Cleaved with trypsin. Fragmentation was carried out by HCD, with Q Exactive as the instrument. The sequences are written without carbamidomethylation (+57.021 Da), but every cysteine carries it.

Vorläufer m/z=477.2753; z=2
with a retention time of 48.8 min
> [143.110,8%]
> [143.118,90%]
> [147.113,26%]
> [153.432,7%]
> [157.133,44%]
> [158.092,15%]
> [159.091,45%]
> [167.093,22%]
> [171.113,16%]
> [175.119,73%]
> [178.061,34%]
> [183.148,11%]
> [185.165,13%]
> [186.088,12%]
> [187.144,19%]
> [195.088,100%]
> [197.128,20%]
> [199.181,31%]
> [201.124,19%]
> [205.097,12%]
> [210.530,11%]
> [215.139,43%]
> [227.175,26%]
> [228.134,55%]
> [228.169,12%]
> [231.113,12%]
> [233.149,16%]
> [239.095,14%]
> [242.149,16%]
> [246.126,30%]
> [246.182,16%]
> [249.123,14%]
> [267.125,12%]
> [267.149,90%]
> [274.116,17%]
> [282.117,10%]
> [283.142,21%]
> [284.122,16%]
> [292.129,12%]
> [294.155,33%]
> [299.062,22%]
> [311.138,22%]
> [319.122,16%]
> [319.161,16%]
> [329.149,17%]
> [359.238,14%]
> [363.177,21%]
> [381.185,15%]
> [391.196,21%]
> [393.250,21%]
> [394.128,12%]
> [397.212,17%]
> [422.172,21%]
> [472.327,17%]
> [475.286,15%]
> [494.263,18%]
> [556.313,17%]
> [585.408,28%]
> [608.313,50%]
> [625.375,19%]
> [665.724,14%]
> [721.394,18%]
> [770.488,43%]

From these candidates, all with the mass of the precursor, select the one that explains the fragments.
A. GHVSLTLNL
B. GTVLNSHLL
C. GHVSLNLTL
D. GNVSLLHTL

GHVSLNLTL, candidate C. Matched b and y ions per candidate: 4 for A, 0 for B, 7 for C and 3 for D.

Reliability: near certain
Peak annotations: 195.088 -> b2 | 608.313 -> b6 | 215.139 -> y2-H2O | 294.155 -> b3 | 167.093 -> a2 | 363.177 -> b4-H2O | 721.394 -> b7 | 494.263 -> b5 | 233.149 -> y2 | 381.185 -> b4